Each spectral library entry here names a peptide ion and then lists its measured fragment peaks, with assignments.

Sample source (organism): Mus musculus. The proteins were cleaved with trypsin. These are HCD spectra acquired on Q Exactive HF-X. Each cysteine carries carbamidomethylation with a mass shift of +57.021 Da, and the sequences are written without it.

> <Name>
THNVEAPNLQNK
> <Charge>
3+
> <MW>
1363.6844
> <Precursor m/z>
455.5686
n	mass/charge	Int.	annotation
1	101.071	561	immonium Q
2	102.056	1638	immonium E
3	110.072	10000	immonium H
4	112.087	638
5	120.081	903
6	129.102	3310	y1-H2O+
7	130.086	1128	y1-NH3+
8	136.076	2640
9	147.113	890	y1+
10	158.093	499
11	159.091	562
12	175.119	3716
13	200.103	563
14	212.103	1025
15	216.098	486
16	216.438	1919
17	223.156	793
18	239.114	1101	b2+
19	261.156	513	y2+
20	271.178	578
21	288.204	1196
22	303.938	1164
23	348.689	811	y6-NH3++
24	353.160	725	b3+
25	357.202	1829	y6++
26	360.182	1985
27	360.689	914
28	368.696	5105
29	369.233	742
30	369.728	544
31	374.181	1963
32	379.173	517
33	382.694	3515
34	399.238	573
35	401.287	1350
36	417.248	1028
37	418.211	1341
38	428.551	523
39	429.238	1026
40	434.554	1290
41	443.576	532
42	443.908	1426
43	449.583	5500
44	452.226	1275	b4+
45	473.729	646
46	482.241	1629
47	502.299	779	y4+
48	513.273	1125
49	516.316	1364
50	529.347	5283
51	538.786	711
52	574.264	958
53	581.271	1308	b5+
54	582.283	561
55	599.320	1260	y5-NH3+
56	600.385	7189
57	610.296	701
58	616.348	1174	y5+
59	627.321	6735
60	652.309	992	b6+
61	658.233	529
62	703.301	839
63	713.399	1432	y6+
64	737.445	550
//
Posterior probability: 99%